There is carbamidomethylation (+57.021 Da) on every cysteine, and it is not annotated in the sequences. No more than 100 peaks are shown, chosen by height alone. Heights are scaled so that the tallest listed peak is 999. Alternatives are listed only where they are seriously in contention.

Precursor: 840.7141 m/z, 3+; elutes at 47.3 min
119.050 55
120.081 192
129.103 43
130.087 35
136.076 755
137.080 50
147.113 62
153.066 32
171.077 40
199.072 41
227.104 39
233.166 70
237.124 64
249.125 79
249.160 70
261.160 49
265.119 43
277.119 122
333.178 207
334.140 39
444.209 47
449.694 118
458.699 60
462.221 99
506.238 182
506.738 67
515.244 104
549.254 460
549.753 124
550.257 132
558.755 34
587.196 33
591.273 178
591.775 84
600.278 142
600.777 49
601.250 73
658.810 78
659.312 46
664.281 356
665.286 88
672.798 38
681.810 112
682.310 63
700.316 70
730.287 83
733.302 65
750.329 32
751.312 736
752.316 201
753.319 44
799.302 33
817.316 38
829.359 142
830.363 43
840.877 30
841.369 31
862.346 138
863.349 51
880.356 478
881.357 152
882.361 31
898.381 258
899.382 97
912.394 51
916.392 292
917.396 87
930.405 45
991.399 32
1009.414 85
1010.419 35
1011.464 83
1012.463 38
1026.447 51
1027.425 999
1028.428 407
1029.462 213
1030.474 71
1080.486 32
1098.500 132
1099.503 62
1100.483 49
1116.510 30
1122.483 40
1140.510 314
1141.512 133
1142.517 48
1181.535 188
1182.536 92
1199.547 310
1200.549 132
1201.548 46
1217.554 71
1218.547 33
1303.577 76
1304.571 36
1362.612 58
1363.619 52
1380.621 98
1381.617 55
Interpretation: VPESTGEESLSTYIFESN(deam)SEGEK
Confidence in the match: very high
Could also be: none
PTMs: deamidation on N18
Elemental formula: C107H162N24O46
Calculated mass: 2519.1075 Da
Precursor mass error: +5.1 ppm
Matched intensity: 76%
Backbone bonds with an ion: 14 of 22
Residues whose order the peaks leave open: V1-E7, L10-S11, G21-E22
Peak labels: 1027.43: y9 | 136.08: imm. Y | 751.31: y7 | 880.36: y8 | 549.25: y5 | 1028.43: y9 iso1 | 664.28: y6 | 1140.51: y10 | 1199.55: b12-H2O | 916.39: b9 | 898.38: b9-H2O | 333.18: y3 | 752.32: y7 iso1 | 120.08: imm. F | 881.36: y8 iso1 | 829.36: b8 | 862.35: y8-H2O | 1141.51: y10 iso1 | 1098.50: b11-H2O | 550.26: y5 iso1 | 1200.55: b12-H2O iso1 | 277.12: int. FE | 462.22: y4 | 1380.62: b13 | 899.38: b9-H2O iso1 | 665.29: y6 iso1 | 917.40: b9 iso1 | 1009.41: y9-H2O | 1011.46: b10-H2O | 249.13: int. FE-CO | 1303.58: y11 | 601.25: int. PESTGE | 1217.55: b12 | 233.17: int. IF-CO | 700.32: b7 | 733.30: y7-H2O | 237.12: int. TY-CO | 1099.50: b11-H2O iso1 | 147.11: y1 | 1362.61: b13-H2O | 1381.62: b13 iso1 | 1363.62: b13-H2O iso1 | 863.35: y8-H2O iso1 | 137.08: imm. Y iso1 | 261.16: int. IF | 1142.52: y10 iso2 | 444.21: y4-H2O | 1201.55: b12-H2O iso2 | 753.32: y7 iso2 | 265.12: int. TY | 830.36: b8 iso1 | 129.10: y1-H2O | 227.10: int. PE | 1012.46: b10-H2O iso1 | 1304.57: y11 iso1 | 130.09: y1-NH3 | 1010.42: y9-H2O iso1 | 1218.55: b12 iso1 | 882.36: y8 iso2 | 1116.51: b11

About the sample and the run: The sample under study is from Homo sapiens. The digestion used trypsin. The data were collected using HCD fragmentation.